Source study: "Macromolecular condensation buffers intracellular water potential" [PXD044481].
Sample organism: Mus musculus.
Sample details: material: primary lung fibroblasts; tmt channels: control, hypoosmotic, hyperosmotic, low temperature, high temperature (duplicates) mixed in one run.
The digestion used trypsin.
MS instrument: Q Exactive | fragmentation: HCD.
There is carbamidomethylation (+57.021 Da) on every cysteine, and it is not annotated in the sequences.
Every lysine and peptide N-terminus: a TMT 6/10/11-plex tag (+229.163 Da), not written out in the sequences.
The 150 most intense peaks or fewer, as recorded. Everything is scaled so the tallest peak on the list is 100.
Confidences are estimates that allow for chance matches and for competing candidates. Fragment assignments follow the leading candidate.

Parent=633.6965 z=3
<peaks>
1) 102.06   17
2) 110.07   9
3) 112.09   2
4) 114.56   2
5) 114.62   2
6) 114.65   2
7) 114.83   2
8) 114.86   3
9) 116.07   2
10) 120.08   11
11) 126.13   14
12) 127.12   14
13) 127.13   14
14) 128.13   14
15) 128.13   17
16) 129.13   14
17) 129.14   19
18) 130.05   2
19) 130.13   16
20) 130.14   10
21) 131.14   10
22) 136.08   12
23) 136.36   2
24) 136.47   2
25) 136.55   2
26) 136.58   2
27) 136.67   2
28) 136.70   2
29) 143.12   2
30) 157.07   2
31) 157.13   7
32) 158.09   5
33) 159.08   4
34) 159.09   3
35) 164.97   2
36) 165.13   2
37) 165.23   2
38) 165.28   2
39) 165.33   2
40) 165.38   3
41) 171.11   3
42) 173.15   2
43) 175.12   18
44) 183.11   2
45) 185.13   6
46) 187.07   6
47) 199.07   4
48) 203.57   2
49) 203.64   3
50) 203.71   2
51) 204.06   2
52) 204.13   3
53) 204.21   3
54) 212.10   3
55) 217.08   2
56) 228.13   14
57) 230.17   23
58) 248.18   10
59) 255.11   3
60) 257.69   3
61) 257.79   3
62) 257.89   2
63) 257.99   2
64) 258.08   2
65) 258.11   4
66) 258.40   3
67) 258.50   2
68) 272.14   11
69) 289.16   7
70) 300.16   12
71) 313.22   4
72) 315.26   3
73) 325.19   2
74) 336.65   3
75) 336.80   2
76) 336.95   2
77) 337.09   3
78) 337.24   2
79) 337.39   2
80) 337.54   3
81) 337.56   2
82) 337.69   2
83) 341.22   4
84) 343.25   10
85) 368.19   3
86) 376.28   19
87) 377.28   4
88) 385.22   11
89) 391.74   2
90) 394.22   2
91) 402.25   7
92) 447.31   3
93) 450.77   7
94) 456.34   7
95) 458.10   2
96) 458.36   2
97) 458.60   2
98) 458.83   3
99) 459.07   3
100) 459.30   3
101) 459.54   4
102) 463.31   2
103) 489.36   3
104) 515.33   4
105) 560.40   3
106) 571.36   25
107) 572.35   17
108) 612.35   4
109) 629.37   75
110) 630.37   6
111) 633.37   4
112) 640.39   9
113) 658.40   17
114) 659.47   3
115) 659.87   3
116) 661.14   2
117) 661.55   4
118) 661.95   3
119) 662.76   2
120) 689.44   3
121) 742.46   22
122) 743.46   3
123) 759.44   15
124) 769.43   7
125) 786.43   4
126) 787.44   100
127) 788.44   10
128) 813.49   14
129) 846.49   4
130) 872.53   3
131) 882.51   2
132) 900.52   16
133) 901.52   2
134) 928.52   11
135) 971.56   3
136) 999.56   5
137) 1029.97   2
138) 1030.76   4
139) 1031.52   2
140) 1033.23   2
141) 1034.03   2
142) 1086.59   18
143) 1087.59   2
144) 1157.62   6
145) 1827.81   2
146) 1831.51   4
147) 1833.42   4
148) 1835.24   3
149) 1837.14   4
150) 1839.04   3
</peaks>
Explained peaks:
175.12,y1
289.16,y2
402.25,y3
515.33,y4
572.35,y5
629.37,y6
742.46,y7
813.49,y8
928.52,y9
999.56,y10
343.25,b1
456.34,b2
571.36,b3
658.40,b4
787.44,b5
900.52,b6
971.56,b7
1086.59,b8
1157.62,b9
158.09,y1-NH3
272.14,y2-NH3
385.22,y3-NH3
612.35,y6-NH3
640.39,b4-H2O
769.43,b5-H2O
882.51,b6-H2O
315.26,a1
759.44,a5
872.53,a6
143.12,internal LG-CO
157.13,internal LA-CO
159.08,internal AD-CO
171.11,internal LG
185.13,internal LA
187.07,internal AD
199.07,internal SE-H2O
217.08,internal SE
228.13,internal LN
258.11,internal ADA
300.16,internal LAD
341.22,internal LLN
102.06,imm(E)
112.09,imm(R-NH3)
230.17,whole tag
126.13,tag reporter
127.12,tag reporter
127.13,tag reporter
128.13,tag reporter
128.13,tag reporter
129.13,tag reporter
129.14,tag reporter
130.13,tag reporter
130.14,tag reporter
131.14,tag reporter
630.37,y6 isotope
743.46,y7 isotope
788.44,b5 isotope
901.52,b6 isotope
1087.59,b8 isotope
Candidate sequences:
* LLDSELADALGGLLNR 99%
Mods: only the fixed ones
Molecular formula: C80[13C]4H144N21[15N]O27
Mass error: +0.0 ppm
Intensity explained: 72%
Cleavages seen: 15 of 15
Measured neutral mass: 1898.068 Da